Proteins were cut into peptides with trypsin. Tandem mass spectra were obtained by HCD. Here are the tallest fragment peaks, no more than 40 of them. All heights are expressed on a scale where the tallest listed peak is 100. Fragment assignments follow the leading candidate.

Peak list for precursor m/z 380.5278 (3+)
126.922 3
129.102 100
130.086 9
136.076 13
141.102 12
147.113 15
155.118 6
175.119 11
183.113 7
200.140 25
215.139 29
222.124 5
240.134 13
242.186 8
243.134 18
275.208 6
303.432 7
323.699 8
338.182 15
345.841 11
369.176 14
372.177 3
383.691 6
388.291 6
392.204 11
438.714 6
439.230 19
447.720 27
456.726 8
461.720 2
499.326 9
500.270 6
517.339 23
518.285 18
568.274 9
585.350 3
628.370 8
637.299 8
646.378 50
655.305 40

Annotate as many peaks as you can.
y1 (175.119), y2 (338.182), y3 (439.230), y4 (568.274), y5 (655.305), y6^2+ (392.204), y7^2+ (456.726), y5-H2O (637.299), y6-NH3^2+ (383.691), y7-H2O^2+ (447.720), a2 (200.140), immonium Y (136.076)

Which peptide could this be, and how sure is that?
NIEKSETYR
Certainty: 99%

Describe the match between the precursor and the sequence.
Theoretical m/z = 380.5279, thus error = -0.2 ppm.

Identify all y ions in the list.
y1, y2, y3, y4, y5, y6 and y7.

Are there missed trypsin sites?
The chain stayed uncut after K4, which makes 1.